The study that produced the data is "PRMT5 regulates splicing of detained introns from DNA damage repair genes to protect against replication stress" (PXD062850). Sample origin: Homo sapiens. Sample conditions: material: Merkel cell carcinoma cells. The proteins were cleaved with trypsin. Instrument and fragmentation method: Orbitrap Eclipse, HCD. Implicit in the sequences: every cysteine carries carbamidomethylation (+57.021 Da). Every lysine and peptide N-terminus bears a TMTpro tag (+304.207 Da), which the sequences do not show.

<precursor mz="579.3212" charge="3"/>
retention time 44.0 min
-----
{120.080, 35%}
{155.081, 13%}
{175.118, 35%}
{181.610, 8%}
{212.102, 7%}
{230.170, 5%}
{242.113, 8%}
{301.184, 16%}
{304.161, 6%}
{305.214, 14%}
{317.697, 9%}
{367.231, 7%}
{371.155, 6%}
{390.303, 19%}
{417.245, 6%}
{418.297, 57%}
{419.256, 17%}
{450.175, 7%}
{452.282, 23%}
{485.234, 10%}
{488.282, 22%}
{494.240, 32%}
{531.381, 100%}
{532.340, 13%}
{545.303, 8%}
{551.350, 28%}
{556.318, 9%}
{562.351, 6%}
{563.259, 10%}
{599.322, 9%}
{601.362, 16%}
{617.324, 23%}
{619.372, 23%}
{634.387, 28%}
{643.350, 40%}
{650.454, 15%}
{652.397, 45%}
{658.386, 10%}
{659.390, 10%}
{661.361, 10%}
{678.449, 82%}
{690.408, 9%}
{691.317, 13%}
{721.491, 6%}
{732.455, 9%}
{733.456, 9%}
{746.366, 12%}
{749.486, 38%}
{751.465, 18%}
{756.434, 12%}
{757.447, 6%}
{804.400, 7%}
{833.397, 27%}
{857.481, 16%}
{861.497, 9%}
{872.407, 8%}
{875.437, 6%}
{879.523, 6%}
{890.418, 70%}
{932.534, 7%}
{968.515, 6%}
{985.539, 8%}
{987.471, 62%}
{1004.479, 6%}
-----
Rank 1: ILFAPGSEEAIER - high
Mods: only the fixed ones | Calculated monoisotopic mass: 1734.9477 Da | Backbone bonds with an ion: 12 of 12 | From protein: Kinesin-like protein KIF1A (KIF1A, Q12756) | Protein positions: 424-436 | Organism: Homo sapiens | Residues the ladder does not order: none
Fragment assignments: 120.080 = immonium F, 155.081 = int PG, 175.118 = y1, 242.113 = int PGS, 304.161 = y2, 305.214 = whole tag, 371.155 = int PGSE, 390.303 = a1, 417.245 = y3, 418.297 = b1, 485.234 = y9-H2O²⁺, 488.282 = y4, 494.240 = y9²⁺, 531.381 = b2, 617.324 = y5, 650.454 = a3, 678.449 = b3, 721.491 = a4, 746.366 = y6, 749.486 = b4, 833.397 = y7, 872.407 = y8-H2O, 890.418 = y8, 987.471 = y9